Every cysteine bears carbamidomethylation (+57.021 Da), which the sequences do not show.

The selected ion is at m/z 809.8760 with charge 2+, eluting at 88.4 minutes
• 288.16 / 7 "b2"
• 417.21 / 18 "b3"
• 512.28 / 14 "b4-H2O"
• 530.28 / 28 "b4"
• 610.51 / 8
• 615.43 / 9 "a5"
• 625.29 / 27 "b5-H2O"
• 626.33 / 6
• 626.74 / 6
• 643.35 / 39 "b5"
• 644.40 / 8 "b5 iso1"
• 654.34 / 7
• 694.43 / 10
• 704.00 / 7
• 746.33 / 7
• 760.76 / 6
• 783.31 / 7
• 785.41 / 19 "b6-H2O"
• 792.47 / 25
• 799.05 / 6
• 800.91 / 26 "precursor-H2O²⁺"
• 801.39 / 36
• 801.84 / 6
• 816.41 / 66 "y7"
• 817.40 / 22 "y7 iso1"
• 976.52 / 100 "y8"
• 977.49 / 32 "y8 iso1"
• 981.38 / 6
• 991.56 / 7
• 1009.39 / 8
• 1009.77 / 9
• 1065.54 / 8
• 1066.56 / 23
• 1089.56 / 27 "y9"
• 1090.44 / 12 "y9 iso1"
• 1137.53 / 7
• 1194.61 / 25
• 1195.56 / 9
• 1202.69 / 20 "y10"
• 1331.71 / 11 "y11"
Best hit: TWELLCPTENEAR (confidence 0.90)
Modified residues: only the fixed ones | Elemental formula: C69H107N19O24S | Theoretical neutral mass: 1617.7457 Da | Precursor error: -5.1 ppm | Bond coverage: 5 of 12 | Source protein: PDZ domain-containing protein (AB1Y20_016815, A0AB34ICC3) | Protein's organism: Prymnesium parvum | Measured neutral mass: 1617.737 Da

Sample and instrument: The sample was obtained from Prymnesium parvum. Proteins were subjected to digestion with trypsin. Recorded with CID fragmentation (instrument: Orbitrap Fusion). Low-resolution MS/MS; allow 0.5 m/z on fragment masses.